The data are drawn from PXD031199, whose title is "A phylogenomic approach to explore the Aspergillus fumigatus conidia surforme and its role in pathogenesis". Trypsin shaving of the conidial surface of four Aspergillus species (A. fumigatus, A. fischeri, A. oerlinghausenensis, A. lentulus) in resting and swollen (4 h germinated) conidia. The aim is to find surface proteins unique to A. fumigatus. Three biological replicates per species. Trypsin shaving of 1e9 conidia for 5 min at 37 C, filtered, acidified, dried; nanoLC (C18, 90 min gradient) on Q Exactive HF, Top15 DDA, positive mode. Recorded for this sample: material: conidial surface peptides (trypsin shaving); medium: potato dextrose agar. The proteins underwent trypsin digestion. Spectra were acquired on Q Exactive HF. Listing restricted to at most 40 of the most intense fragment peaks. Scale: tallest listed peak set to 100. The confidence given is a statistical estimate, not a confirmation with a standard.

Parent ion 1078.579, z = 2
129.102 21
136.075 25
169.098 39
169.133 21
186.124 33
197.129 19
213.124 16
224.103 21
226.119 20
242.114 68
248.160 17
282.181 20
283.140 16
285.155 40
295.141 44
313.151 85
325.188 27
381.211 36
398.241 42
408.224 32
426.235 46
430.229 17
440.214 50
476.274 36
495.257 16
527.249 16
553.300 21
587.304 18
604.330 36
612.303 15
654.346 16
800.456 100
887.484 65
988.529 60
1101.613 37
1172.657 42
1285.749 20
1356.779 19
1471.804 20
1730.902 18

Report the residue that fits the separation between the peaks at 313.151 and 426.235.
Delta = 113.084; match: leucine or isoleucine (L/I) (residue mass 113.084).

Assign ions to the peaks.
y2 +TK = 248.16 | y4 +DL = 476.27 | y5 +Q = 604.33 | y7 +PV = 800.46 | y8 +S = 887.48 | y9 +T = 988.53 | y10 +L = 1101.61 | y11 +A = 1172.66 | y12 +L = 1285.75 | y13 +A = 1356.78 | y14 +D = 1471.80 | y17 +STA = 1730.90 | b3 +SGP = 242.11 | b4 +A = 313.15 | b5 +L = 426.24 | y1-H2O = 129.10 | y5-NH3 = 587.30 | b3-H2O = 224.10 | b4-H2O = 295.14 | b5-H2O = 408.22 | b6-H2O = 495.26 | a4 = 285.16 | a5 = 398.24 | int. PA = 169.10 | int. PV-CO = 169.13 | int. PV = 197.13 | int. GPA = 226.12 | int. PAL = 282.18 | int. PVQ = 325.19 | int. PVQD = 440.21 | int. PVQDL = 553.30 | int. PVQDLT = 654.35

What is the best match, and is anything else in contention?
  SGPALSTADALALTSPVQDLTK (99%)

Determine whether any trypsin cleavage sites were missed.
Zero missed sites.

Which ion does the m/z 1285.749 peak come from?
It is y12 at m/z 1285.749: the last 12 residues (LALTSPVQDLTK), charge 1+.

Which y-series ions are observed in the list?
y2, y4, y5, y7, y8, y9, y10, y11, y12, y13, y14 and y17.

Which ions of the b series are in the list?
b3, b4 and b5.